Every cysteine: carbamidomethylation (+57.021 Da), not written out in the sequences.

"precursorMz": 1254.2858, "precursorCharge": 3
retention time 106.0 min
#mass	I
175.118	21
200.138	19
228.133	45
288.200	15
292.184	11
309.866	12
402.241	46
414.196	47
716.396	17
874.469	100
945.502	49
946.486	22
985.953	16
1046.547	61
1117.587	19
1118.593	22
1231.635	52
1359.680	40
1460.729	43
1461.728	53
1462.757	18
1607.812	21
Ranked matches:
1. NIADITQTLTINSGAENNPDAFTQNATAGTSNINLR (0.90)
Mods: none | Precursor mass error: +1.5 ppm | Cleavages seen: 14 of 35
Assignments:
mz,ion
175.118,y1
288.200,y2
402.241,y3
716.396,y6
874.469,y8
945.502,y9
1046.547,y10
1117.587,y11
1231.635,y12
1359.680,y13
1460.729,y14
1607.812,y15
228.133,b2
414.196,b4
200.138,a2
1118.593,y11 13C
1461.728,y14 13C

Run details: Proteins were subjected to digestion with trypsin. Data were collected on Q Exactive.